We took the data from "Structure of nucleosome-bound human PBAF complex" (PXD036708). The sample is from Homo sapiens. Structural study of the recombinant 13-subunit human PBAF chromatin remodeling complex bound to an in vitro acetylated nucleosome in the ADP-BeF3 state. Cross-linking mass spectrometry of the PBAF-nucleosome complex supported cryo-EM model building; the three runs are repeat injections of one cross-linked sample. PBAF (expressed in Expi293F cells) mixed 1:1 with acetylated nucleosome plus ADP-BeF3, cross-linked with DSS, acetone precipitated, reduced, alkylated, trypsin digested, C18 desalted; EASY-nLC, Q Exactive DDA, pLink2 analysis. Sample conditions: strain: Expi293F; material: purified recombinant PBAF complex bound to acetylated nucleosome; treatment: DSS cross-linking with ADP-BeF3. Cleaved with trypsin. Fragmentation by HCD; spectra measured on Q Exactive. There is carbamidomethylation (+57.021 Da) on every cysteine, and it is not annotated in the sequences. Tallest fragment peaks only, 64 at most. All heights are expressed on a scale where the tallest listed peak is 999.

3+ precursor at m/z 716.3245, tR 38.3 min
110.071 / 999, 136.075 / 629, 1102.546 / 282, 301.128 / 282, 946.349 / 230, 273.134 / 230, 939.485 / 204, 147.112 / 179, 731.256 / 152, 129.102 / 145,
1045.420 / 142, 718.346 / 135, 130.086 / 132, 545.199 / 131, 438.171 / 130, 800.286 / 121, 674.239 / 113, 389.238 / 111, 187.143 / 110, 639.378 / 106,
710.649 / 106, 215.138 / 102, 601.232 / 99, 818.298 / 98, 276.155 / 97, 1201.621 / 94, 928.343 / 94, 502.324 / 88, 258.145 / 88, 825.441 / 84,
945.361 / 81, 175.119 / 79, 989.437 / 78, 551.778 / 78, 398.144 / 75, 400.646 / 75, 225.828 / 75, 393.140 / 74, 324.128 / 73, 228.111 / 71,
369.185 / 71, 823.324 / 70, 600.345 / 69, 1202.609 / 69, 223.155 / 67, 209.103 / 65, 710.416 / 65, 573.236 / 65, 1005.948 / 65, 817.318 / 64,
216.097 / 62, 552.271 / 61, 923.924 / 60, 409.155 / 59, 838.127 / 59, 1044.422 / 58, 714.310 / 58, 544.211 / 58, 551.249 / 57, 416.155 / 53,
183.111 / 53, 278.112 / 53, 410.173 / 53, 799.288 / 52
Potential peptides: {"HYN[Deamidated]EEGSQVYNDAHILEK": "very strong"}
Theoretical neutral mass: 2145.9603 Da
Precursor error: -4.0 ppm
Bond coverage: 16 of 17
Source protein: Protein polybromo-1 (PBRM1, Q86U86)
Taxon: Homo sapiens
Residues whose order the peaks leave open: H1-Y2
Ion assignments:
147.112	y1
276.155	y2
389.238	y3
502.324	y4
639.378	y5
710.416	y6
825.441	y7
939.485	y8
1102.546	y9
551.778	y9^2
1201.621	y10
923.924	y16^2
301.128	b2
416.155	b3
545.199	b4
674.239	b5
731.256	b6
818.298	b7
946.349	b8
1045.420	b9
823.324	b14^2
129.102	y1-H2O
130.086	y1-NH3
258.145	y2-H2O
398.144	b3-H2O
800.286	b7-H2O
400.646	b7-H2O^2
928.343	b8-H2O
273.134	a2
710.649	p-NH3^3
209.103	int(AH)
216.097	int(SQ)
278.112	int(YN)
324.128	int(DAH)
393.140	int(YND)
438.171	int(NDAH)
110.071	Imm-H
136.075	Imm-Y